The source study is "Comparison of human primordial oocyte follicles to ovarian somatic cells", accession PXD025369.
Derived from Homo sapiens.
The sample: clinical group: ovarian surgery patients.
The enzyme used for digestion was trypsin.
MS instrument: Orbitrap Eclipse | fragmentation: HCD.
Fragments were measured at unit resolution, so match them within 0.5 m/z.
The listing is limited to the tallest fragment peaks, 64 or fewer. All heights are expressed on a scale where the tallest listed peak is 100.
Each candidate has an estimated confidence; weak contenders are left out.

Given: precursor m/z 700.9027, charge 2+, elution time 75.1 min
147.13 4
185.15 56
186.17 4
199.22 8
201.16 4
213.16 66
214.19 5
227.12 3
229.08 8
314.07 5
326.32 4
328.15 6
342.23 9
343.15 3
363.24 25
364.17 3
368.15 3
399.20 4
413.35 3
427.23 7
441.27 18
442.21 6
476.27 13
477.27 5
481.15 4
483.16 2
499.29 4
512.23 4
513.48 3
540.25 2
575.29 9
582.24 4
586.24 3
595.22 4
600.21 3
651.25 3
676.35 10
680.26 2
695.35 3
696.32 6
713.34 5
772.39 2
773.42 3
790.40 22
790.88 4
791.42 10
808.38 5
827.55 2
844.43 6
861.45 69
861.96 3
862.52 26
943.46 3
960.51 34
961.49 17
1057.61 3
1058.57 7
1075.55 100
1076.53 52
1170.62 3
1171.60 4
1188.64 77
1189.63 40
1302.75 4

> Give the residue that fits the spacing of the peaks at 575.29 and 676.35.
A difference of 101.06 is observed; it matches threonine (T), residue mass 101.05.

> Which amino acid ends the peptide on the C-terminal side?
Lysine, i.e. K.

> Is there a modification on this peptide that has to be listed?
No.

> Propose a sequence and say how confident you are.
VLIDVANTVISEK - firm

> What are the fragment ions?
1075.55 is y10, 1188.64 is y11, 861.45 is y8, 213.16 is b2, 185.15 is a2, 1076.53 is y10 iso1, 1189.63 is y11 iso1, 960.51 is y9, 363.24 is y3, 790.40 is y7, 441.27 is b4, 961.49 is y9 iso1, 476.27 is y4, 676.35 is y6, 575.29 is y5, 1058.57 is y10-NH3, 442.21 is b4 iso1, 844.43 is y8-NH3, 477.27 is y4 iso1, 808.38 is b8-H2O, 326.32 is b3, 1171.60 is y11-NH3, 147.13 is y1, 1170.62 is y11-H2O, 364.17 is y3 iso1, 773.42 is y7-NH3, 943.46 is y9-NH3, 1057.61 is y10-H2O, 413.35 is a4, 540.25 is b5, 772.39 is y7-H2O

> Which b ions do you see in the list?
b2, b3, b4 and b5.

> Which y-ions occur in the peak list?
y1, y3, y4, y5, y6, y7, y8, y9, y10 and y11.

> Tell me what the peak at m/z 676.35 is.
m/z 676.35 is identified as y6, representing the last 6 residues (TVISEK), charge 1+.

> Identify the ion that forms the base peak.
The ion y10 gives the peak at m/z 1075.55; it corresponds to the last 10 residues (DVANTVISEK), charge 1+.